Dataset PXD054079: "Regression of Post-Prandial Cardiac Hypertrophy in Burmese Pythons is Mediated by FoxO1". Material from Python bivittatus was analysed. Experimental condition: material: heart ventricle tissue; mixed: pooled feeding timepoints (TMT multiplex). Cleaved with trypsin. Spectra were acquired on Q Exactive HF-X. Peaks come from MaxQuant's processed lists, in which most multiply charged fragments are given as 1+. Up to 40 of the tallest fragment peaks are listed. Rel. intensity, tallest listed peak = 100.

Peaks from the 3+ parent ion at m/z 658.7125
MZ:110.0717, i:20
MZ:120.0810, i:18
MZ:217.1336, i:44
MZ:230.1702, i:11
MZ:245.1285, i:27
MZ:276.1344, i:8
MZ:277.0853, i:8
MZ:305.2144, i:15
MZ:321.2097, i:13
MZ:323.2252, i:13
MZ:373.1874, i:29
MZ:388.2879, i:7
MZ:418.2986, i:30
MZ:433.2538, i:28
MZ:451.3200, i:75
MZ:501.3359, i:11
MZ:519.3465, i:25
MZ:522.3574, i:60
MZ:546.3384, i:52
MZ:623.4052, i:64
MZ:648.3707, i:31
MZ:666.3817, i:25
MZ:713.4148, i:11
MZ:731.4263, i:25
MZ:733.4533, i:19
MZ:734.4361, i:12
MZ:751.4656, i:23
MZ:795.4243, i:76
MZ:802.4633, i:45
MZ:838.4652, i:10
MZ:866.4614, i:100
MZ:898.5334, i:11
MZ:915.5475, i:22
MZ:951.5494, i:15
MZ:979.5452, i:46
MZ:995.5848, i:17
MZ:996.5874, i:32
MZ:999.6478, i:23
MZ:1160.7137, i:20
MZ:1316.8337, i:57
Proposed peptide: [+304.2071]-LTM[+15.9949]EAIPFQTAK[+304.2071], probability 99%
Molecular formula: C77[13C]14H150N16[15N]4O25S | Precursor error: +0.2 ppm | Matched intensity: 76% | Bond coverage: 11 of 11 | Precursor neutral mass: 1973.116 Da | Order taken from the database: none
Peak annotations: {"immonium F": 120.08, "internal PF-CO": 217.13, "internal PF": 245.13, "internal FQ": 276.13, "internal M[+15.9949]E": 277.09, "intact tag": 305.21, "internal PFQ": 373.19, "b1": 418.30, "y1": 451.32, "b2-H2O": 501.34, "b2": 519.35, "y2": 522.36, "y3": 623.41, "b3-H2O": 648.37, "b3": 666.38, "b4-CH4SO": 731.43, "y4-H2O": 733.45, "y4-NH3": 734.44, "y4": 751.47, "b4": 795.42, "b5-CH4SO": 802.46, "a5": 838.47, "b5": 866.46, "y5": 898.53, "b6-CH4SO": 915.55, "a6": 951.55, "b6": 979.55, "y6": 995.58}